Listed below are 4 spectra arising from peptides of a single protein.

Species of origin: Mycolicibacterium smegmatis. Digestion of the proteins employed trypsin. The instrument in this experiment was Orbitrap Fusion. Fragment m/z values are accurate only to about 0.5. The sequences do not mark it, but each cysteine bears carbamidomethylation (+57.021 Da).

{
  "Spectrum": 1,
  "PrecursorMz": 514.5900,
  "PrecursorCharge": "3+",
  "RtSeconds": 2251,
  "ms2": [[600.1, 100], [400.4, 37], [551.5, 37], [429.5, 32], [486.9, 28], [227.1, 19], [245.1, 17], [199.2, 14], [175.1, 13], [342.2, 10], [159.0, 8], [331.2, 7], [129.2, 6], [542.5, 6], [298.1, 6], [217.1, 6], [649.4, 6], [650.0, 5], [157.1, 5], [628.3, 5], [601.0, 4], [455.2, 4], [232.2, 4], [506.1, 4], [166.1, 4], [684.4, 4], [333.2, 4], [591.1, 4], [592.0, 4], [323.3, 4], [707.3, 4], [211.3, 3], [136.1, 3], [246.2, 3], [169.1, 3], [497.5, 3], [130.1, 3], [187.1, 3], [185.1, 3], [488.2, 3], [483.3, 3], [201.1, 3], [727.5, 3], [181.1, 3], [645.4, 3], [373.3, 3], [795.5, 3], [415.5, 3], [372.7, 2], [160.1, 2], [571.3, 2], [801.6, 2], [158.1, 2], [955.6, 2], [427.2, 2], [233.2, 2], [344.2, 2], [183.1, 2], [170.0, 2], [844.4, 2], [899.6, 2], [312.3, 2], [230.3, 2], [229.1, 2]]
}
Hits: {"EDVPEDIVANERR": "99%"}
Fragment assignments: y10(2+) (600.1); y9(2+) (551.5); y7(2+) (429.5); y8(2+) (486.9); b2-H2O (227.1); b2 (245.1); y1 (175.1); y2 (331.2); a2 (217.1); y11(2+) (649.4); b12(2+) (684.4); y5 (645.4); y6(2+) (372.7); b3 (344.2)

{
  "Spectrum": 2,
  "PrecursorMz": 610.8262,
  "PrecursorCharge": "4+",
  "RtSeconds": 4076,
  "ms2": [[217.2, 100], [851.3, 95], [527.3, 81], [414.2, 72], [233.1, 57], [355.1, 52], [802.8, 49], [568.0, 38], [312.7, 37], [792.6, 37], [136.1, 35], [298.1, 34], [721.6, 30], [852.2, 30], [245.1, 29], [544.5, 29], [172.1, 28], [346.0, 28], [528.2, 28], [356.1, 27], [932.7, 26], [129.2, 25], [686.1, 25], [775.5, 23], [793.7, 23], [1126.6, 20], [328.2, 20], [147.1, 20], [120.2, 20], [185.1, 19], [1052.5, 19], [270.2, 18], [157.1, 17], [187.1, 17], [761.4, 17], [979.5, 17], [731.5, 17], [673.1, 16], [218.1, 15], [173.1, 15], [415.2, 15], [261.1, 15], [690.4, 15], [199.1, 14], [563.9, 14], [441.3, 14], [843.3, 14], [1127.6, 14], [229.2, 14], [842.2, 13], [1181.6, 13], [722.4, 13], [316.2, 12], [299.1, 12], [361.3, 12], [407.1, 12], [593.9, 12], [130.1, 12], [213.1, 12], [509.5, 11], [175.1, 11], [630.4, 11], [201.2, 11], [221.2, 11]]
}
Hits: {"RAADLPPAVGVLVEYQAGDADKGK": "99%"}
Fragment assignments: b5 (527.3); b4 (414.2); b6(2+) (312.7); b8 (792.6); Y immonium (136.1); b7 (721.6); y7(2+) (346.0); b5 13C (528.2); a1 or y1-H2O (129.2); b14-H2O(2+) (686.1); y15(2+) or b8-NH3 (775.5); b8 13C (793.7); y1 (147.1); y10 (1052.5); y2-NH3 (187.1); y8 (761.4); b4 13C (415.2); y7 (690.4); y11 (1181.6); b7 13C (722.4); b7(2+) (361.3); b13(2+) (630.4)

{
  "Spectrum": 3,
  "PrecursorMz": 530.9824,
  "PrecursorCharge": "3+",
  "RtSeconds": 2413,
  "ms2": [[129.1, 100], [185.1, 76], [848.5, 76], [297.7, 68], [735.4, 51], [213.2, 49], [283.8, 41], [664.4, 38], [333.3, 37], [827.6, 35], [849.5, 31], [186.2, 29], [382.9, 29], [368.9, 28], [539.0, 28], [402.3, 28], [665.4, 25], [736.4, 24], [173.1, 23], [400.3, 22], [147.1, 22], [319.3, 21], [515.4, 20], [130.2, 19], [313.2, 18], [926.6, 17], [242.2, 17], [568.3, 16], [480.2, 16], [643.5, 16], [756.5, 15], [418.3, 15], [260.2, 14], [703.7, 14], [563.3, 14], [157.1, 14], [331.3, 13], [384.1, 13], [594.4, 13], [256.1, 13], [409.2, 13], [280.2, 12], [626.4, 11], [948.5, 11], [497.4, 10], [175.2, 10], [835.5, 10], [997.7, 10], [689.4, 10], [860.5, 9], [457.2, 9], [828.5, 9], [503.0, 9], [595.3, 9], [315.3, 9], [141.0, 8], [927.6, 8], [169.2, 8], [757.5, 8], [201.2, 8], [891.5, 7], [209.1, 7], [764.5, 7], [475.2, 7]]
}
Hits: {"GKEAAHAVALQIAALK": "99%"}
Fragment assignments: y1-H2O (129.1); b6(2+) (297.7); b7(2+) (333.3); y8 (827.6); b8(2+) (382.9); b11(2+) (539.0); y4 (402.3); y1 (147.1); y5 (515.4); y3-H2O (313.2); y9 (926.6); y6 (643.5); y7 (756.5); b9(2+) (418.3); y2 (260.2); y14(2+) (703.7); y3 (331.3); b6 (594.4); b9-H2O(2+) (409.2); y6-NH3 (626.4); b10 (948.5); y5-H2O (497.4); b9 (835.5); y10 (997.7); b5 (457.2); y8 13C (828.5); y9 13C (927.6); y7 13C (757.5); b8 (764.5); b10(2+) (475.2)

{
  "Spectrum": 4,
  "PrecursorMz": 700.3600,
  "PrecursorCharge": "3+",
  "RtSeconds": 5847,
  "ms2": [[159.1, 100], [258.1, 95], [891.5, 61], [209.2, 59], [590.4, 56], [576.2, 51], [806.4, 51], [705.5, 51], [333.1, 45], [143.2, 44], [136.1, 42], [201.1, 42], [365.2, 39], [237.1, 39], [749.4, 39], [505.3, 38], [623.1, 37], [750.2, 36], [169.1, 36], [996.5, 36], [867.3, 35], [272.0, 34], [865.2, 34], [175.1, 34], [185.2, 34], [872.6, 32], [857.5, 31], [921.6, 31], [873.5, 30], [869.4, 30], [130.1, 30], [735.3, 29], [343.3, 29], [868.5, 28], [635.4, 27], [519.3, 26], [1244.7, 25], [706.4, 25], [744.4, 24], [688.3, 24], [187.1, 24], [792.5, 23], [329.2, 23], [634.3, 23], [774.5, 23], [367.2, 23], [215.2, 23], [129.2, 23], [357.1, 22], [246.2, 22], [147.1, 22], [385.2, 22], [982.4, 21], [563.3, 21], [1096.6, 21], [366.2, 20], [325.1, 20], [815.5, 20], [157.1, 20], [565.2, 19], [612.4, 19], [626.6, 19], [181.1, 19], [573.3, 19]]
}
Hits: {"AADLPPAVGVLVEYQAGDADK": "99%"}
Fragment assignments: b3 (258.1); b10 (891.5); y6 (576.2); y3 (333.1); b2 (143.2); Y immonium (136.1); y5 (505.3); y9 (996.5); y8 (867.3); y17(2+) (865.2); y18(2+) (921.6); y1-NH3 (130.1); b8 (735.3); b9 (792.5); b9-H2O (774.5); y1-H2O (129.2); y1 (147.1); b6 (565.2)

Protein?
Elongation factor Ts (tsf, A0QVB9).

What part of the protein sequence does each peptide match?
RAADLPPAVGVLVEYQAGDADKGK (151-174), AADLPPAVGVLVEYQAGDADK (152-172), GKEAAHAVALQIAALK (173-188), EDVPEDIVANERR (195-207).

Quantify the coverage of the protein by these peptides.
Coverage = 51/275 residues = 19%.